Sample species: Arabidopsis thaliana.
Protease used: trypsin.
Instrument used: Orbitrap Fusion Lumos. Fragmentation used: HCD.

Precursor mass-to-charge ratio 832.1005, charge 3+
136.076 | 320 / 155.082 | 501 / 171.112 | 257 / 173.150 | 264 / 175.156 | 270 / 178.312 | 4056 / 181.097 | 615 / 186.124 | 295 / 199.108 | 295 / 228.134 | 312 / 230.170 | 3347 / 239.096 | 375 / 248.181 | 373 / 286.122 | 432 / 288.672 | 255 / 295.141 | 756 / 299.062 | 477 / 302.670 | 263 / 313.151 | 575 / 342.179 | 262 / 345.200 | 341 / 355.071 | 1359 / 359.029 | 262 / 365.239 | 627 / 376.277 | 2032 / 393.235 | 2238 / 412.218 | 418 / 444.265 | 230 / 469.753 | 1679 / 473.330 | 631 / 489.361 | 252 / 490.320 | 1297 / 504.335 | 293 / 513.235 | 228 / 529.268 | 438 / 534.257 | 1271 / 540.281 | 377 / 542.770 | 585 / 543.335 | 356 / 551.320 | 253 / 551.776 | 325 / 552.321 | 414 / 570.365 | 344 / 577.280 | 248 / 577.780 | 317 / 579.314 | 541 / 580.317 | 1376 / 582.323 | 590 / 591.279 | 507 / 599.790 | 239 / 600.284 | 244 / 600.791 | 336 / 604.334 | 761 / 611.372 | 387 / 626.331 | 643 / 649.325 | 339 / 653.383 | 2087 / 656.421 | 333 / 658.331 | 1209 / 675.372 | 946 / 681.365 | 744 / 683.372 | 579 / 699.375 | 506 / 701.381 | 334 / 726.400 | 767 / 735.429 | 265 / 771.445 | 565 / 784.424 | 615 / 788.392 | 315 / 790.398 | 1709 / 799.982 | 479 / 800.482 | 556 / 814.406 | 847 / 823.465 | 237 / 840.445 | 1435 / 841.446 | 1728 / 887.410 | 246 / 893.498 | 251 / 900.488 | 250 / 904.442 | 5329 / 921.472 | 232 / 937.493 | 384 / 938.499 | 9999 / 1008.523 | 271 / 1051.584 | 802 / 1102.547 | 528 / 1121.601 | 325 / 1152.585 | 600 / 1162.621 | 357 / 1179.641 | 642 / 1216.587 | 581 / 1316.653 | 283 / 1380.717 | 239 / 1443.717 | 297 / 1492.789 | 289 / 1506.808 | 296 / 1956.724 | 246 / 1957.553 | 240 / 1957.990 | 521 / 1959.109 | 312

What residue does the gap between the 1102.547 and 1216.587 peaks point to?
Peak-to-peak difference 114.040; matches asparagine (N), residue mass 114.043.

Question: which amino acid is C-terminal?
K, that is, lysine.

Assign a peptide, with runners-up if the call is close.
(+229.16)-M(+15.99)NIADNPTNVQLPGMYNK(+229.16) (confident)

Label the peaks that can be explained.
136.08 → imm Y
155.08 → int. PG
171.11 → int. PT-CO
181.10 → int. PT-H2O
199.11 → int. PT
228.13 → int. NI
230.17 → intact tag
286.12 → int. PGM
295.14 → int. NPT-H2O
313.15 → int. NPT
342.18 → int. NVQ
376.28 → y1
412.22 → int. PTNV
469.75 → y6^2
490.32 → y2
540.28 → int. PTNVQ
604.33 → b3
611.37 → b4-CH4SO
653.38 → y3
675.37 → b4
726.40 → b5-CH4SO
784.42 → y4
790.40 → b5
840.45 → b6-CH4SO
841.45 → y5
887.41 → b6-NH3
904.44 → b6
921.47 → y6-NH3
937.49 → b7-CH4SO
938.50 → y6
1051.58 → y7
1102.55 → b8
1152.59 → b9-CH4SO
1162.62 → y8-NH3
1179.64 → y8
1216.59 → b9
1443.72 → b11